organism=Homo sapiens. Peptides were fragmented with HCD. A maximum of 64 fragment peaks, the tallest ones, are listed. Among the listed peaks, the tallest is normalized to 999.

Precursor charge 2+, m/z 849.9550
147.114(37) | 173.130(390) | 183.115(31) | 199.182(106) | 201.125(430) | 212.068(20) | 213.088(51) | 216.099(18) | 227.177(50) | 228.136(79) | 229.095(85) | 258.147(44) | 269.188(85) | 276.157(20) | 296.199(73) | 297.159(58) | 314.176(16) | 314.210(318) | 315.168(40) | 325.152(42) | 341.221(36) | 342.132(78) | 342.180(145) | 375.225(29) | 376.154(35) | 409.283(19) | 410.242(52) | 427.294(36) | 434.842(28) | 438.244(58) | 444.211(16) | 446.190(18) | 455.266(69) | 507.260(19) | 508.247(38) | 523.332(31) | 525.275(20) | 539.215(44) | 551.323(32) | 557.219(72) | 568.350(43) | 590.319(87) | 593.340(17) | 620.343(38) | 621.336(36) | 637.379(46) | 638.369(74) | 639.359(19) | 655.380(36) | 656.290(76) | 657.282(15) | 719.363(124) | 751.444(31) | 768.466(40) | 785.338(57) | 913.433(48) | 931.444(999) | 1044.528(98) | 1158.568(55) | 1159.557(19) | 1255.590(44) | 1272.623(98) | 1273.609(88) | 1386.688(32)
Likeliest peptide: SILINNIPDESQVEK
Probability correct: 99%
Theoretical neutral mass: 1697.8836 Da; Error: +7.0 ppm; Bonds covered: 11 of 14; Precursor neutral mass: 1697.895 Da
Fragment assignments:
147.114(37) [y(1)] | 173.130(390) [a(2)] | 183.115(31) [b(2)-H2O] | 199.182(106) [internal IL-CO] | 201.125(430) [b(2)] | 212.068(20) [none] | 213.088(51) [internal PD] | 216.099(18) [internal SQ] | 227.177(50) [internal IL] | 228.136(79) [internal IN] | 229.095(85) [internal NN] | 258.147(44) [y(2)-H2O] | 269.188(85) [none] | 276.157(20) [y(2)] | 296.199(73) [b(3)-H2O] | 297.159(58) [internal SQV-H2O] | 314.176(16) [none] | 314.210(318) [b(3)] | 315.168(40) [internal SQV] | 325.152(42) [none] | 341.221(36) [internal LIN] | 342.132(78) [internal PDE] | 342.180(145) [internal INN] | 375.225(29) [y(3)] | 376.154(35) [none] | 409.283(19) [b(4)-H2O] | 410.242(52) [none] | 427.294(36) [b(4)] | 434.842(28) [none] | 438.244(58) [none] | 444.211(16) [internal ESQV] | 446.190(18) [none] | 455.266(69) [internal LINN] | 507.260(19) [none] | 508.247(38) [none] | 523.332(31) [b(5)-H2O] | 525.275(20) [none] | 539.215(44) [none] | 551.323(32) [none] | 557.219(72) [none] | 568.350(43) [none] | 590.319(87) [y(5)] | 593.340(17) [none] | 620.343(38) [none] | 621.336(36) [none] | 637.379(46) [none] | 638.369(74) [none] | 639.359(19) [none] | 655.380(36) [b(6)] | 656.290(76) [internal PDESQV] | 657.282(15) [none] | 719.363(124) [y(6)] | 751.444(31) [b(7)-NH3] | 768.466(40) [b(7)] | 785.338(57) [none] | 913.433(48) [y(8)-H2O] | 931.444(999) [y(8)] | 1044.528(98) [y(9)] | 1158.568(55) [y(10)] | 1159.557(19) [none] | 1255.590(44) [y(11)-NH3] | 1272.623(98) [y(11)] | 1273.609(88) [none] | 1386.688(32) [none]